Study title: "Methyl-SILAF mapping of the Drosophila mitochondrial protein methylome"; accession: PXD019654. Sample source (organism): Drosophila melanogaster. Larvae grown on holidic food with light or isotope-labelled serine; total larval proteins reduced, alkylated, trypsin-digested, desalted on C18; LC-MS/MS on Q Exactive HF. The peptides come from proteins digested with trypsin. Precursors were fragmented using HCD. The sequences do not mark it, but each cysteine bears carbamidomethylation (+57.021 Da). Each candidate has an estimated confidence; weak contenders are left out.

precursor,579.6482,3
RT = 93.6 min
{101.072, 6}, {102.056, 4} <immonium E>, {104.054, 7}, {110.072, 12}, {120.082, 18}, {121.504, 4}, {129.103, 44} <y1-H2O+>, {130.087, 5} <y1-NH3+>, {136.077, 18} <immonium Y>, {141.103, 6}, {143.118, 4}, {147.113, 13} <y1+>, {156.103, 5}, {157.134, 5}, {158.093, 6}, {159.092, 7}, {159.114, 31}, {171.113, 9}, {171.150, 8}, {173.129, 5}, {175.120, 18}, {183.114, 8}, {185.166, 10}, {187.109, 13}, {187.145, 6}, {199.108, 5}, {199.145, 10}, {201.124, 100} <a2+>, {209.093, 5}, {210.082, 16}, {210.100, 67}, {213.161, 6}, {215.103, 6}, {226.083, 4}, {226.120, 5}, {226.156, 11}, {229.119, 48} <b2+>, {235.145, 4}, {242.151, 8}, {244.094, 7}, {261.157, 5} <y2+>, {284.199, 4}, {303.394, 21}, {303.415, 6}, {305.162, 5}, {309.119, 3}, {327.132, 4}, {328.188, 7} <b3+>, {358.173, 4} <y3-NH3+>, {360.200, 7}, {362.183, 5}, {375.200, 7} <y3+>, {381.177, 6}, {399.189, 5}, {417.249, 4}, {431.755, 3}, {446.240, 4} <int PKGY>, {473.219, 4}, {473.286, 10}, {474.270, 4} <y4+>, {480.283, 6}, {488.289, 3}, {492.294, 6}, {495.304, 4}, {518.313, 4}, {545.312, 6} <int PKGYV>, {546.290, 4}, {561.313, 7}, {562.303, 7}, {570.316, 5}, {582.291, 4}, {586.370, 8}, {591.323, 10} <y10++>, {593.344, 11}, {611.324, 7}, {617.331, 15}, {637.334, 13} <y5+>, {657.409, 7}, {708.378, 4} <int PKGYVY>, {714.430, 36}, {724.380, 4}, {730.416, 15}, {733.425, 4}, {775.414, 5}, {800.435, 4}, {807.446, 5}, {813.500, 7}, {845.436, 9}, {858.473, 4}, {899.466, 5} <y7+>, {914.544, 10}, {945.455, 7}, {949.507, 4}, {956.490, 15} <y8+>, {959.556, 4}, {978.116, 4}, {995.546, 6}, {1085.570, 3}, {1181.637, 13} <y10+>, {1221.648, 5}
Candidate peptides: {"DIVEVPKGYVYVNNK": "confident, 99%"}
Mods: none
Calculated mass: 1735.9145 Da
Share of listed intensity explained: 33%
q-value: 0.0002
Source protein: NADH dehydrogenase (ubiquinone) 23 kDa subunit (ND-23, Q9VF27)
Taxon: Drosophila melanogaster
Residues the ladder does not order: D1-I2, E4-V5, P6-K7, Y9-V10